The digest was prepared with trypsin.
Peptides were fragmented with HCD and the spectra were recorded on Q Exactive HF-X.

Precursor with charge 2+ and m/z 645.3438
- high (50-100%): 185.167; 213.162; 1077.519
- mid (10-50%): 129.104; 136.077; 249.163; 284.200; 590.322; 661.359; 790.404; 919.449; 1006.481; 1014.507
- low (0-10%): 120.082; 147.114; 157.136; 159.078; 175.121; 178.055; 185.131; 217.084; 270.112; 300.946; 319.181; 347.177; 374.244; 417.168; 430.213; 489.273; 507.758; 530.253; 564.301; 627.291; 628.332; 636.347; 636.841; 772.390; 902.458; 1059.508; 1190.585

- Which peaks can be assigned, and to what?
    147.114 y1 +K
  374.244 y3 +QV
  489.273 y4 +D
  590.322 y5 +T
  661.359 y6 +A
  790.404 y7 +E
  919.449 y8 +E
  1006.481 y9 +S
  1077.519 y10 +A
  213.162 b2 +VL
  284.200 b3 +A
  129.104 y1-H2O
  772.390 y7-H2O
  1059.508 y10-H2O
  530.253 y10-H2O^2
  185.167 a2
  157.136 int LA-CO
  159.078 int AS
  185.131 int LA
  217.084 int SE
  417.168 int ASEE

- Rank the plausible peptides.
  VLASEEATDQVK
Est. probability: 0.99
Could also be: -

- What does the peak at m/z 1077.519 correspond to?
  The peak at m/z 1077.519 is the ion y10, which here means the last 10 residues (ASEEATDQVK), charge 1+.

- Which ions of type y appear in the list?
  y1, y3, y4, y5, y6, y7, y8, y9 and y10.